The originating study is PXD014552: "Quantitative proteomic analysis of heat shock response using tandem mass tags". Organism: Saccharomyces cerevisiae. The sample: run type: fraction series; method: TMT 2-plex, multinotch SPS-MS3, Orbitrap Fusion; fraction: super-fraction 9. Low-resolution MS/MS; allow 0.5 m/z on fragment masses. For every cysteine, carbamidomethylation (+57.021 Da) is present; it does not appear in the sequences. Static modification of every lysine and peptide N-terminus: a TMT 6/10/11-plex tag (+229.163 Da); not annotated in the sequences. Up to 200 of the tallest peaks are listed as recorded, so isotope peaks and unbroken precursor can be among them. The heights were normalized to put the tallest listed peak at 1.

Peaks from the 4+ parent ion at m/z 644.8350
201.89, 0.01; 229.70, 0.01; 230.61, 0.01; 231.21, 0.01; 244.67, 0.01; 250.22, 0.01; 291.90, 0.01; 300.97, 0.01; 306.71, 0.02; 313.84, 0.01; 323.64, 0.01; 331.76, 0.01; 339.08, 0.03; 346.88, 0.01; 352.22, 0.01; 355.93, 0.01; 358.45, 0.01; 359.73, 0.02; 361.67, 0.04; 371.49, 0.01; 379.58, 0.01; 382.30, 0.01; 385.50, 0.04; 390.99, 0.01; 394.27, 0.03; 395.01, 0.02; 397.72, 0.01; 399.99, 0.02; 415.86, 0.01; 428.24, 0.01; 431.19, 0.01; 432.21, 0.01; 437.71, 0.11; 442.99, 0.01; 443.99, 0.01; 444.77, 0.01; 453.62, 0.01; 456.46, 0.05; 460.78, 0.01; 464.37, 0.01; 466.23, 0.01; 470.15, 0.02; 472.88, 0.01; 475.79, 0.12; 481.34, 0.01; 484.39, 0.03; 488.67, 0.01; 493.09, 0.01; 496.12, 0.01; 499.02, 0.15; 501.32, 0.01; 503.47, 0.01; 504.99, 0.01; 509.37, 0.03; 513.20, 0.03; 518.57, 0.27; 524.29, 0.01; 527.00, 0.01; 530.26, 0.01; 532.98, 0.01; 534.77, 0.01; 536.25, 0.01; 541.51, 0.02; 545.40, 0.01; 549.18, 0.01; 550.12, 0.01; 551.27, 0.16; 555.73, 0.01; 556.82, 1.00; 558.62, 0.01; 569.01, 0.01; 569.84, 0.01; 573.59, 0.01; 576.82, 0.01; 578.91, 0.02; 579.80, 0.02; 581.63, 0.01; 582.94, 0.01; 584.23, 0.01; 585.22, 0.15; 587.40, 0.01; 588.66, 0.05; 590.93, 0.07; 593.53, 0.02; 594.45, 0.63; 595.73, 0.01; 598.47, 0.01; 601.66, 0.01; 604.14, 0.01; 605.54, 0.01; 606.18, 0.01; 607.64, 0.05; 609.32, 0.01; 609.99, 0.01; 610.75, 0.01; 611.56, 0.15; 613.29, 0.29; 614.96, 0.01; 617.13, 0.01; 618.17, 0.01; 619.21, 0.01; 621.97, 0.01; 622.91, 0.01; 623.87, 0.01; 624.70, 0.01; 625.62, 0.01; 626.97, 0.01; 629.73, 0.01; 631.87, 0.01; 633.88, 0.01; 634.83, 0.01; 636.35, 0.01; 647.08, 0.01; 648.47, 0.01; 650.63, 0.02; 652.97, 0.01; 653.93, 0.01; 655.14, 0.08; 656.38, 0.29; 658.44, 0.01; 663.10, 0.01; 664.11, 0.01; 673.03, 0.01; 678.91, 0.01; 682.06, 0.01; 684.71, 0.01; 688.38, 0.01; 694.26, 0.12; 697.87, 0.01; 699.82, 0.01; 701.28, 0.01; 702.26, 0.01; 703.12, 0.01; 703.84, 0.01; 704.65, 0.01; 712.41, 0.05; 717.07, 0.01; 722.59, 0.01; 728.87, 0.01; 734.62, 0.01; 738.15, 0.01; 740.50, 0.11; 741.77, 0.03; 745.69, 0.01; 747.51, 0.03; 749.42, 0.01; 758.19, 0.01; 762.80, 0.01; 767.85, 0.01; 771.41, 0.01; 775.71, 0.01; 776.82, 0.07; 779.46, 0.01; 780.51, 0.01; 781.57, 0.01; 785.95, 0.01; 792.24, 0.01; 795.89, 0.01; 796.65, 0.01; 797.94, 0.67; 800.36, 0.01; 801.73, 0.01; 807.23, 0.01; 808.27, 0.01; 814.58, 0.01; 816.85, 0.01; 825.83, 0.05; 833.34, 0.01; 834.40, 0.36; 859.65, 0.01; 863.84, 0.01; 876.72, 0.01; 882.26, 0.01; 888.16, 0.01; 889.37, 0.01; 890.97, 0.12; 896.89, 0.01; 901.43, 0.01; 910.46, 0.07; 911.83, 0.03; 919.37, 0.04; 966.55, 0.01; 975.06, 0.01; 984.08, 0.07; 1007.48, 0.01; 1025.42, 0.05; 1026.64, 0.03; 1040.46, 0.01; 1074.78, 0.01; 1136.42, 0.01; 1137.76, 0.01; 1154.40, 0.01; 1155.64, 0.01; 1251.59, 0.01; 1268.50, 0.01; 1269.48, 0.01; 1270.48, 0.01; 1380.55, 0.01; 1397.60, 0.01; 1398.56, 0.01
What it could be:
1. ELHKNVENEDIGELCYR, 0.99
Formula: C105[13C]8H180N28[15N]2O36S | Calculated mass: 2575.3106 Da | Bonds covered: 6 of 16 | Organism: Saccharomyces cerevisiae | Neutral mass: 2575.311 Da | Order not shown by the fragments: E1-E7, N8-E9, L14-R17
Identified fragments: 513.20 = y8^2+, 594.45 = b11^3+, 611.56 = y4, 613.29 = b12^3+, 655.14 = b7^2+, 656.38 = b13^3+, 740.50 = y5, 776.82 = b9^2+, 834.40 = b10^2+, 890.97 = b11^2+, 910.46 = y7, 919.37 = b12^2+, 1025.42 = y8